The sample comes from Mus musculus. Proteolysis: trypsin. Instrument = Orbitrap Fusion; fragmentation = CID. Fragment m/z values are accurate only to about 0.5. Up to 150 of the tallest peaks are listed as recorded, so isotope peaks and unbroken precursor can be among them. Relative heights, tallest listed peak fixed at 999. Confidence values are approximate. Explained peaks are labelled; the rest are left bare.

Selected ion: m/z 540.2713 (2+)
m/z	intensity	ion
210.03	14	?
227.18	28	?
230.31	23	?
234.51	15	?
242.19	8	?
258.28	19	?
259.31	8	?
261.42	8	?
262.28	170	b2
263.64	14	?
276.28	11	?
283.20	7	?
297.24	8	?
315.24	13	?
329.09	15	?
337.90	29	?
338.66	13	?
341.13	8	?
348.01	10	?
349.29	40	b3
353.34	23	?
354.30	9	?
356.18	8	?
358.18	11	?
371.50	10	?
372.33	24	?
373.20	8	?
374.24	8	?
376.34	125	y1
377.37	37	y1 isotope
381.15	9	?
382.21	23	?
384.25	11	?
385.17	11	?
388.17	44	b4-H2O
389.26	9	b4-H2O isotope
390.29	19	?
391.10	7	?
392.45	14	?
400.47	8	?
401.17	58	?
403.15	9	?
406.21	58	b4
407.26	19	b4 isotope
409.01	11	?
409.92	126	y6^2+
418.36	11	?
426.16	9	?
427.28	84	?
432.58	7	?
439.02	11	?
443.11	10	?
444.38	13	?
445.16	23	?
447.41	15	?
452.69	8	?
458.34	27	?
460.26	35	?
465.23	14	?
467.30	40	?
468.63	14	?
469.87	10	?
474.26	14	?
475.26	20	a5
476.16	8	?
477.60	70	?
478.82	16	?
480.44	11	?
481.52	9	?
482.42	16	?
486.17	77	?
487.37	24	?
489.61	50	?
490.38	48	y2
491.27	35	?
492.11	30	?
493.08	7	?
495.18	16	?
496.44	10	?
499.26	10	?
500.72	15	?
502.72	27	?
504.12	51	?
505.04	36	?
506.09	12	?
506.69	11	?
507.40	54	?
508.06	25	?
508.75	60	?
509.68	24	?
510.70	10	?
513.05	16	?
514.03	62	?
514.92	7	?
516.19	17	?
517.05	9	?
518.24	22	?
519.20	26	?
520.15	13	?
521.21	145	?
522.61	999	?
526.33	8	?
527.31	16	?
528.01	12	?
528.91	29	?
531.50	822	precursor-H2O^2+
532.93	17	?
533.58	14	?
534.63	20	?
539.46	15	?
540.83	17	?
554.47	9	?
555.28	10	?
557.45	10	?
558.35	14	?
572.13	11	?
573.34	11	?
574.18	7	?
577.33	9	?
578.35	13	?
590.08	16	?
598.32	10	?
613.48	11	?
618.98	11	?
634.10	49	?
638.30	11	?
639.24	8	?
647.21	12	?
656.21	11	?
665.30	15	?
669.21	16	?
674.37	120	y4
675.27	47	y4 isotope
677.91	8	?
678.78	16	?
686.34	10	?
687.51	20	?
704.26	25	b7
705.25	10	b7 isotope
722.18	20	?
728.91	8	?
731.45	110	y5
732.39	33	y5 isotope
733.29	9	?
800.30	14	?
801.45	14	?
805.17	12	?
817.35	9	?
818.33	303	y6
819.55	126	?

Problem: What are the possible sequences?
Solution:
1. TC[Carbamidomethyl]SGPSNK[TMT6plex], 99%